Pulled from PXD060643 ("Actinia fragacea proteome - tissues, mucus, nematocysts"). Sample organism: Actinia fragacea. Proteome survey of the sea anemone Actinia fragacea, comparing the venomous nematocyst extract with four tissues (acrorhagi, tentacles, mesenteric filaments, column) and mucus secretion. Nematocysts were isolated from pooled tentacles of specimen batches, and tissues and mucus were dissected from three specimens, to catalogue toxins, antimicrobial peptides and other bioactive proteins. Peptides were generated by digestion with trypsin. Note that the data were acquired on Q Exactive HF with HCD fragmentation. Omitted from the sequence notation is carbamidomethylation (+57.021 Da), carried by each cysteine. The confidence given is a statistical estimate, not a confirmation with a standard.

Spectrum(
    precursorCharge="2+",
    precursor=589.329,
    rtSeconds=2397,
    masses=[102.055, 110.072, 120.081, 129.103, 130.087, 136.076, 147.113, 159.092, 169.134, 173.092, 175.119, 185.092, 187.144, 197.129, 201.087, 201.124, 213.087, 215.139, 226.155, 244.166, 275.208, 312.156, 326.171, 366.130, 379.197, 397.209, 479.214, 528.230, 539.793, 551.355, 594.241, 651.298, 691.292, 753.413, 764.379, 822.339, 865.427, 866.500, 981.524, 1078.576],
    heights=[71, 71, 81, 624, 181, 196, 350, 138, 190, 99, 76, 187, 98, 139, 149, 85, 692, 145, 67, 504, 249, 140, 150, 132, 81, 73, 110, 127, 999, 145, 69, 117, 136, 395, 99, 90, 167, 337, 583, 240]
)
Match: VPDISDYIKK (99%)
Bonds covered: 7 of 9
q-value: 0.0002
Measured neutral mass: 1176.643 Da
Annotation:
129.103,y1-H2O
130.087,y1-NH3
136.076,imm. Y
147.113,y1
169.134,a2
185.092,internal PD-CO
197.129,b2
201.124,internal IS
213.087,internal PD
275.208,y2
312.156,b3
326.171,internal PDI
366.130,internal SDY
479.214,internal ISDY
528.230,internal PDISD
539.793,y9++
551.355,y4
691.292,internal PDISDY
753.413,y6
866.500,y7
981.524,y8
1078.576,y9